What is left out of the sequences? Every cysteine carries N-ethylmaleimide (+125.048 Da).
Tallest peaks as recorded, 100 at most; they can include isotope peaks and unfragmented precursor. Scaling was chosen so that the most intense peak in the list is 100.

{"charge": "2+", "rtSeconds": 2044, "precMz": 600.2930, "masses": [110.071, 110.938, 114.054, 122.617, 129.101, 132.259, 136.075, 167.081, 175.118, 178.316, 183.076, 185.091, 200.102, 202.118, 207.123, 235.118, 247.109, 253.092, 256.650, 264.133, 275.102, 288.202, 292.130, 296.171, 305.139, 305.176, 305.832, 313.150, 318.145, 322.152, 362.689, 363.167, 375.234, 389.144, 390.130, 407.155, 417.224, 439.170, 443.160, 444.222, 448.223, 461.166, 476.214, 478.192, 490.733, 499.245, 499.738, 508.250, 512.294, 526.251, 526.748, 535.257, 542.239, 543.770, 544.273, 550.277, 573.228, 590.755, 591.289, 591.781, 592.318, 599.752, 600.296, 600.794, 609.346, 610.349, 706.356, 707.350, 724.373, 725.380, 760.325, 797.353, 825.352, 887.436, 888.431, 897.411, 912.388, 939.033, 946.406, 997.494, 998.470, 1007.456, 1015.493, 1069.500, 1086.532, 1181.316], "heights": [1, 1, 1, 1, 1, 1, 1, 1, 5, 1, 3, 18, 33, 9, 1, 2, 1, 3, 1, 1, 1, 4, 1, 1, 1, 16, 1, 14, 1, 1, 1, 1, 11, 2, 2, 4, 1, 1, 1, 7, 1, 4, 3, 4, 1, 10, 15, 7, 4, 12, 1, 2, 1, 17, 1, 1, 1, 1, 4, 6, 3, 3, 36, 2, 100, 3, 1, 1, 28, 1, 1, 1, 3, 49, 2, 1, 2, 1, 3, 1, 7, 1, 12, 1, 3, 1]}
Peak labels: y5 (609.35), y7 (887.44), p^2+ (600.30), internal AQ (200.10), y6 (724.37), b2 (185.09), y9^2+ (543.77), y5^2+ (305.18), y8-NH3^2+ (499.74), b3 (313.15), y8 (1015.49), y3 (375.23), y8-H2O^2+ (499.25), y7^2+ (444.22), y8^2+ (508.25), y8-NH3 (998.47), p-NH3^2+ (591.78), y1 (175.12), p-H2O^2+ (591.29), y4 (512.29), internal QYD (407.16), internal AQYD (478.19), y2 (288.20), b4 (476.21), b7 (825.35), y5 isotope (610.35), y9 (1086.53), y5-NH3 (592.32), internal PH (235.12), y7 isotope (888.43), y9-NH3^2+ (535.26), b8 (912.39), p^2+ isotope (600.79), b1 (114.05), y5-H2O^2+ (296.17), y6^2+ (362.69), b9-H2O (1007.46), internal QY (292.13), internal QY-CO (264.13), internal PH-CO (207.12), y6-H2O (706.36), b2-H2O (167.08), internal AQY (363.17), b5-H2O (573.23), internal PHS (322.15), y6-NH3 (707.35), y9^2+ isotope (544.27), imm. Y (136.08), y9-NH3 (1069.50), y6 isotope (725.38), a7 (797.35), imm. H (110.07)
Call: [Acetyl]-AAQYDPHSIR (99%)
Modifications: acetylation on the N-terminus; Calculated mass: 1198.5731 Da; Backbone bonds with an ion: 9 of 9; From protein: Imidazoleglycerol-phosphate dehydratase (FGENESH: predicted gene_1.299, A0A0K3C6F9); Protein positions: 2-11; Organism: Rhodotorula toruloides

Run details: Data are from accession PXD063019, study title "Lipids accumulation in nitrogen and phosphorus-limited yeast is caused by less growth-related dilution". Species in the dataset: Yarrowia lipolytica and Rhodotorula toruloides. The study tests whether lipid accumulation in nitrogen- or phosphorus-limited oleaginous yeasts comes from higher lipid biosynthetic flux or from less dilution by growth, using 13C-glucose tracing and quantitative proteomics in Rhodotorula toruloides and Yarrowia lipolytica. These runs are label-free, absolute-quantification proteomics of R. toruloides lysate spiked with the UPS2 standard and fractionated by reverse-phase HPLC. Experimental condition: strain: IFO0880; material: cells; method: label-free data-dependent acquisition, Orbitrap Fusion Lumos. Digestion of the proteins employed trypsin. Fragmentation by HCD.